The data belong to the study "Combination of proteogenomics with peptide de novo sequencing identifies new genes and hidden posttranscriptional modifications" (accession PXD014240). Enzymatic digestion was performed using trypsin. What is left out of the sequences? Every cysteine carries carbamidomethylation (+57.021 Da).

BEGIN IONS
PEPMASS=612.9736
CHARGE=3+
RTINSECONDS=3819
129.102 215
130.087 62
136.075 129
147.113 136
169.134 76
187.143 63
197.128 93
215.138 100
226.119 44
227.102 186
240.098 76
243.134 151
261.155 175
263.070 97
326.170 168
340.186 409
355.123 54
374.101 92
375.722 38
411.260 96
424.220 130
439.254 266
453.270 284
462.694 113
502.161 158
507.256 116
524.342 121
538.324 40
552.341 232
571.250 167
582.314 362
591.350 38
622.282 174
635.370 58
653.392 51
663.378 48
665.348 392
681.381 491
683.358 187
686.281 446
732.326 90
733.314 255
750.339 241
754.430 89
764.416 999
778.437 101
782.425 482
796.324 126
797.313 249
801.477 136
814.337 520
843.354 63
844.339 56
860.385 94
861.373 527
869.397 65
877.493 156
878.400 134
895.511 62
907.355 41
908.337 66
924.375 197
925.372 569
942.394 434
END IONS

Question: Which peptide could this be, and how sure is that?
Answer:
  VPELLETIQQDM(+15.99)YNK: 98%

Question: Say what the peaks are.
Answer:
y1+: 147.113
y2+: 261.155
y3+: 424.220
y4+: 571.250
y5+: 686.281
y6+: 814.337
y7+: 942.394
b2+: 197.128
b3+: 326.170
b4+: 439.254
b5+: 552.341
b6+: 681.381
b7+: 782.425
b8+: 895.511
y1-H2O+: 129.102
y1-NH3+: 130.087
y4-CH4SO+: 507.256
y5-CH4SO+: 622.282
y6-CH4SO+: 750.339
y6-H2O+: 796.324
y6-NH3+: 797.313
y7-CH4SO+: 878.400
y7-H2O+: 924.375
y7-NH3+: 925.372
y7-H2O++: 462.694
b6-H2O+: 663.378
b7-H2O+: 764.416
b8-H2O+: 877.493
a2+: 169.134
a4+: 411.260
a5+: 524.342
a7+: 754.430
internal TI-CO: 187.143
internal TI: 215.138
internal PE: 227.102
internal EL: 243.134
internal DM(+15.99): 263.070
internal PEL: 340.186
internal PELL: 453.270
internal PELLE: 582.314
internal PELLET: 683.358
immonium Y: 136.075

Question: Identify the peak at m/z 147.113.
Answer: m/z 147.113 corresponds to y1+, i.e. the last residue (K), charge 1+.

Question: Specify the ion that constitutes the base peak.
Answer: The ion b7-H2O+ accounts for m/z 764.416: the first 7 residues (VPELLET), charge 1+ after loss of water.